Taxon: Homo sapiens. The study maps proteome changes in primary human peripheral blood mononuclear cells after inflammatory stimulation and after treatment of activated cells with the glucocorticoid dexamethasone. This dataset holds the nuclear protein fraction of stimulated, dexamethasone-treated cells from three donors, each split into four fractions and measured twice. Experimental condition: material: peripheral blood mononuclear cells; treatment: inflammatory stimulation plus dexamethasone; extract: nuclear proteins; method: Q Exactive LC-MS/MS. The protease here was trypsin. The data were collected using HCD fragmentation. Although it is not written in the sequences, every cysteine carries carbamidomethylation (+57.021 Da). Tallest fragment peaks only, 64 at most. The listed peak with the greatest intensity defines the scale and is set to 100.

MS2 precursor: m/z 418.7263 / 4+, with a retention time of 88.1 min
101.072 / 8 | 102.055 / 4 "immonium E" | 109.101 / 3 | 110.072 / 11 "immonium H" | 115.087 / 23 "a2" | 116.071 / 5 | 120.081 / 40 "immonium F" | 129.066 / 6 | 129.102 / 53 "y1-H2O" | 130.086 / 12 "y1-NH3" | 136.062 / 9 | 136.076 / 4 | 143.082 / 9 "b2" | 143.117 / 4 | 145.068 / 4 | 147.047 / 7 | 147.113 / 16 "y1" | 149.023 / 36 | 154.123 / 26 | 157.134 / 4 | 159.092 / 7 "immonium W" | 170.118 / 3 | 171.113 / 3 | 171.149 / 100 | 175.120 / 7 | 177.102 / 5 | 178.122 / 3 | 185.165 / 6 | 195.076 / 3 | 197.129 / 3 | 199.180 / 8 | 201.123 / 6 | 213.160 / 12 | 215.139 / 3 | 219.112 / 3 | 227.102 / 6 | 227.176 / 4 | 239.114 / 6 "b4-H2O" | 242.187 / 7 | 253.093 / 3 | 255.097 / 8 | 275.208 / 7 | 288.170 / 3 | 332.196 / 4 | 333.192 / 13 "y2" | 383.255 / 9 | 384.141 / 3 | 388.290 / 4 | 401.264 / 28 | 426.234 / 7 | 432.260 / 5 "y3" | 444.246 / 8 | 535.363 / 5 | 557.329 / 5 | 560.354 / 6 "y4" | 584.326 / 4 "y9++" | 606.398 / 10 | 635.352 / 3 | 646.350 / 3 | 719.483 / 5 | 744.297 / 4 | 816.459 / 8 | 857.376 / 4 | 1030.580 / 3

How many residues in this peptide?
The peptide has 15 residues.

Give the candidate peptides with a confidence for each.
AAGGFTHDELLKVWK
Confidence in the match: 99%
Close rivals: none

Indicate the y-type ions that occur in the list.
y1, y2, y3, y4 and y9.

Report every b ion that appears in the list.
b2.

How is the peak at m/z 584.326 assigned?
Peak at m/z 584.326, assigned y9++: the last 9 residues (HDELLKVWK), charge 2+.

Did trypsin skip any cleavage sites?
1 left uncut: after K12.